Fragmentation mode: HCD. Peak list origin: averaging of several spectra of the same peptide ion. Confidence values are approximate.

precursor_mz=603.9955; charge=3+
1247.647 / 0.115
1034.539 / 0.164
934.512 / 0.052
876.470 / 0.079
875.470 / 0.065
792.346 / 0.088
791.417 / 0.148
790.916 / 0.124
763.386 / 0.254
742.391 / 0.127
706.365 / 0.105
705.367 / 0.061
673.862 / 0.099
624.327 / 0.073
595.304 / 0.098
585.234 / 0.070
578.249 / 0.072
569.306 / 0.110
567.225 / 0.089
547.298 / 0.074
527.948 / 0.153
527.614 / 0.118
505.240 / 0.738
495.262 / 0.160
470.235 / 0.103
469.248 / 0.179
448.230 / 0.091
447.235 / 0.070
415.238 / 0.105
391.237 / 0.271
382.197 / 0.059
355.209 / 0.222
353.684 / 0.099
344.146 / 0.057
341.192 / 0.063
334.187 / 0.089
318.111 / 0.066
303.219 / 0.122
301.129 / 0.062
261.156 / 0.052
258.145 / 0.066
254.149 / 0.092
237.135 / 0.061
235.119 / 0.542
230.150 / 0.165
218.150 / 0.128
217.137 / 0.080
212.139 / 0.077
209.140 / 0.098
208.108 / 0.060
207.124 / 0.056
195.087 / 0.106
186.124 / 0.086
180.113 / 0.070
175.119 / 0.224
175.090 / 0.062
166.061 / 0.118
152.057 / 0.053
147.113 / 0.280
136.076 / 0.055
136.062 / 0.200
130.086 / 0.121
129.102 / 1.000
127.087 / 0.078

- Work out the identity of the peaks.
  147.11 y1; 355.21 y3; 470.24 y4; 569.31 y5; 706.37 y6; 353.68 y6^2; 763.39 y7; 382.20 y7^2; 876.47 y8; 1034.54 y10; 1247.65 y12; 624.33 y12^2; 673.86 y13^2; 742.39 y14^2; 495.26 y14^3; 790.92 y15^2; 527.61 y15^3; 230.15 b2; 934.51 b9; 129.10 y1-18; 130.09 y1-17; 186.12 y2-18; 212.14 b2-18; 447.24 b4-17; 258.15 int. VGT; 334.19 int. PHV; 448.23 int. PHVN; 547.30 int. PHVNV; 527.95 y15^3+i; 791.42 y15^2+i

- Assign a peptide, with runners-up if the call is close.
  {"TKPHVNVGTIGHVDH(me)GK": 0.99}